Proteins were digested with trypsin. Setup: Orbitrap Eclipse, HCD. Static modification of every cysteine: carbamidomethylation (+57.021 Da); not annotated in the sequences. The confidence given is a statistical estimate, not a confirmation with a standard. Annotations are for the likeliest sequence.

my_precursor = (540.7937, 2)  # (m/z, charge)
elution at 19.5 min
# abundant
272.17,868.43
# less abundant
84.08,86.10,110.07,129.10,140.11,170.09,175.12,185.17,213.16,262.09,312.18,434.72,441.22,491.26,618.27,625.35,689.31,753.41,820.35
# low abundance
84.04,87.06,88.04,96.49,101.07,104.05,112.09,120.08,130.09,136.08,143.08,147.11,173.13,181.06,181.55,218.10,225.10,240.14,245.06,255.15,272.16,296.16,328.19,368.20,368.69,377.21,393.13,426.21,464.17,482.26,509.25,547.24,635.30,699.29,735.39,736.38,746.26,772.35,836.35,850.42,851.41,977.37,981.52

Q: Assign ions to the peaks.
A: {"84.04": "imm(E-H2O)", "86.10": "imm(L/I)", "88.04": "imm(D)", "101.07": "imm(Q)", "110.07": "imm(H)", "112.09": "imm(R-NH3)", "175.12": "y1", "185.17": "a2", "213.16": "b2", "312.18": "y2", "328.19": "b3", "368.20": "y5-H2O++", "368.69": "y5-NH3++", "377.21": "y5++", "426.21": "y6-NH3++", "434.72": "y6++", "441.22": "y3", "482.26": "y7-H2O++", "491.26": "y7++", "625.35": "y4", "735.39": "y5-H2O", "736.38": "y5-NH3", "753.41": "y5", "850.42": "y6-H2O", "851.41": "y6-NH3", "868.43": "y6", "981.52": "y7"}

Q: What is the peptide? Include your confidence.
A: VLDQK(+56.03)EHR (highly likely)

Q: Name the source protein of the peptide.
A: Heterogeneous nuclear ribonucleoprotein A/B (HNRNPAB, Q99729, Homo sapiens), residues 126 to 133.

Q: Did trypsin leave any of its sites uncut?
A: Zero missed sites.

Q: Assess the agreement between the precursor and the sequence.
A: The m/z should be 540.7935 in theory, so the error is +0.5 ppm.